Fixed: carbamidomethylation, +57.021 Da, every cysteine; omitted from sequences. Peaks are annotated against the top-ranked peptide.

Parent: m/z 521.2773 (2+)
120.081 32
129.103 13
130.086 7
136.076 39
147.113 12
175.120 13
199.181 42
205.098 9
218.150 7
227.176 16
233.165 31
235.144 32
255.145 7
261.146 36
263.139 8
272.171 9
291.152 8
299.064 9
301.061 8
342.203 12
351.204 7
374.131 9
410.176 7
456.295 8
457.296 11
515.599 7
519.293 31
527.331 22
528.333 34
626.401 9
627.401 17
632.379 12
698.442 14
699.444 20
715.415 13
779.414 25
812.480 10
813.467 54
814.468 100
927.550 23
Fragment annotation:
ion	m/z
y1 +K	147.113
y3 +FG	351.204
y5 +PA	519.293
y6 +L	632.379
y7 +M[+15.9949]	779.414
b2 +YV	263.139
b3 +M[+15.9949]	410.176
y1-H2O	129.103
y1-NH3	130.086
y7-CH4SO	715.415
a2	235.144
imm F	120.081
imm Y	136.076
Shortlist: {"YVM[+15.9949]LPAFGK": "confident"}
Theoretical neutral mass: 1040.5365 Da; Mass error: +3.4 ppm; Matched intensity: 30%; Bond coverage: 5 of 8; Measured neutral mass: 1040.540 Da
Probably mixed in: ILDAVAALPR (2+), giving y1 175.120, b2 227.176, y2 272.171, b3 342.203, y4 456.295, y5 527.331, y6 626.401

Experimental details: Material from Moorella thermoacetica ATCC 39073 was analysed. The sample: strain: ATCC 39073. The proteins were cleaved with trypsin. The fragmentation method was HCD, and the measurements were made on Orbitrap Fusion Lumos.